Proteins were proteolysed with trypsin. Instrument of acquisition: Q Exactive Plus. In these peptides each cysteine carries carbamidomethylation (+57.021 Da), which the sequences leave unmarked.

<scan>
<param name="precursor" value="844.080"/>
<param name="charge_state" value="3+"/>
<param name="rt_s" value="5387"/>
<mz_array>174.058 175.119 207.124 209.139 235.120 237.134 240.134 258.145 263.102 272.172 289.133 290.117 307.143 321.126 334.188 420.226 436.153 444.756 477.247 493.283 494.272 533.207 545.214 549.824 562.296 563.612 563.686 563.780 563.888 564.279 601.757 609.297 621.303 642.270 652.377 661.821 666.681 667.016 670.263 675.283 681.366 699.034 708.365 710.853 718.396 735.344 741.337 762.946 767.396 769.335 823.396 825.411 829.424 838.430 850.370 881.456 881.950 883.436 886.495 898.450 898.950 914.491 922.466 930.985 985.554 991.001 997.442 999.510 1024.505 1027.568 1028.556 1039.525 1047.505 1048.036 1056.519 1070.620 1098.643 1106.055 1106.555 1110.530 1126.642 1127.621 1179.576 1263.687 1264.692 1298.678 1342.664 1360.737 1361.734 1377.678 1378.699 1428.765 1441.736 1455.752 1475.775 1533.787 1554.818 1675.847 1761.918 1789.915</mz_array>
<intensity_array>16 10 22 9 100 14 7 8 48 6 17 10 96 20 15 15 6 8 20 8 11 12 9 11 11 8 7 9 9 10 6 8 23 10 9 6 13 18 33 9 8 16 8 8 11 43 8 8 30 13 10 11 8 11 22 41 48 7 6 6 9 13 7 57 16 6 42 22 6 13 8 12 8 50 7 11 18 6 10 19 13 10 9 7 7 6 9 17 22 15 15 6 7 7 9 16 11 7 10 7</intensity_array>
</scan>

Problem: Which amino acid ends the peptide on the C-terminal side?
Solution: K (lysine).

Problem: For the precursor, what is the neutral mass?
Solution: 2529.218 Da. Working: subtract the proton mass 1.00728 from the m/z, then multiply by 3.

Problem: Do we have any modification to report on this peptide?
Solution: Yes, it has acetylation on the N-terminus.

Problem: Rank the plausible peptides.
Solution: [+42.0106]-MFDPHVLDRPAVIFDNGSGLCK
Match confidence: near certain, 99%
Next best: none

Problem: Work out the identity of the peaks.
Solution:
174.058: b(1)
207.124: PH-CO internal
209.139: HV-CO internal
235.120: PH internal
237.134: HV internal
240.134: SGL-H2O internal
258.145: SGL internal
263.102: FD internal
289.133: y(2)-H2O
290.117: y(2)-NH3
307.143: y(2)
321.126: b(2)
334.188: PHV internal
420.226: y(3)
436.153: b(3)
477.247: y(4)
533.207: b(4)
562.296: PHVLD internal
564.279: y(5)
621.303: y(6)
642.270: a(5)
670.263: b(5)
710.853: b(12)(2+)
718.396: PHVLDR internal
735.344: y(7)
741.337: a(6)
767.396: b(13)(2+)
769.335: b(6)
850.370: y(8)
881.456: y(16)(2+)
881.950: y(16)(2+) iso1
898.450: b(15)(2+)
898.950: b(15)(2+) iso1
922.466: y(17)-NH3(2+)
930.985: y(17)(2+)
991.001: y(18)-NH3(2+)
997.442: b(8)
999.510: y(18)(2+)
1039.525: y(19)-NH3(2+)
1048.036: y(19)(2+)
1110.530: y(10)
1377.678: y(13)
1533.787: b(13)